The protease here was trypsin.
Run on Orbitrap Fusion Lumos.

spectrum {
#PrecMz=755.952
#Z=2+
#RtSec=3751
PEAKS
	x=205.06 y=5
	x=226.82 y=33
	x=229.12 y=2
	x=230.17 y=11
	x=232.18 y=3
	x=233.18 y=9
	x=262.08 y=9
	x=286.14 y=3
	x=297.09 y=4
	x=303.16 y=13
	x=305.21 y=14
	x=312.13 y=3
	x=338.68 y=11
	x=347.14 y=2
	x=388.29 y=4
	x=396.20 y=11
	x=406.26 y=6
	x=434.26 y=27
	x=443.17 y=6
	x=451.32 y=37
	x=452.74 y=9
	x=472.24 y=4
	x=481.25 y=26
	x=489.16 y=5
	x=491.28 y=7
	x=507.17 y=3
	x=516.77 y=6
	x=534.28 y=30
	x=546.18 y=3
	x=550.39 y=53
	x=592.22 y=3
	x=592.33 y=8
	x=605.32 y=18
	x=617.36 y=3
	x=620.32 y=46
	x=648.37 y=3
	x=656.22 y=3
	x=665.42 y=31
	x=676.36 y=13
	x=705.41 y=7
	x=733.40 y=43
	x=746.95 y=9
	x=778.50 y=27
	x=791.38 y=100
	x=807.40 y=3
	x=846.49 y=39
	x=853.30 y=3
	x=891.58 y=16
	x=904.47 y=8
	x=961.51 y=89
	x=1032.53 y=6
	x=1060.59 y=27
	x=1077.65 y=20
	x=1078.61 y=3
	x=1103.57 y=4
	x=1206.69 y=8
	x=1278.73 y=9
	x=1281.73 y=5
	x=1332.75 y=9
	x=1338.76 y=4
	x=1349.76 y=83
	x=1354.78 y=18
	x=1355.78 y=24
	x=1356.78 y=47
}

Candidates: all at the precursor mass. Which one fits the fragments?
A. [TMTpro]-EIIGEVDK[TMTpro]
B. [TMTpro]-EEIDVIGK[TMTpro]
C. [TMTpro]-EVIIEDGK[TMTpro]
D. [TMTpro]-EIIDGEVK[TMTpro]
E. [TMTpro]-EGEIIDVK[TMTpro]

Best fit: E

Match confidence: very strong, 99%
Fragment annotation:
ion	m/z
y1	451.32
y2	550.39
y3	665.42
y4	778.50
y5	891.58
y7	1077.65
b1	434.26
b2	491.28
b3	620.32
b4	733.40
b5	846.49
b6	961.51
b7	1060.59
a1	406.26
a3	592.33
a4	705.41
precursor-H2O(2+)	746.95
int. ID	229.12
tag ion	305.21
Probably mixed in: [TMTpro]-NDAADLGAAGGM[Oxidation]GGMGGMGGM[Oxidation]M (3+), giving y2 297.09, b2 534.28, b3 605.32, y7 656.22, b4 676.36, b5 791.38, b6 904.47, b8 1032.53, b9 1103.57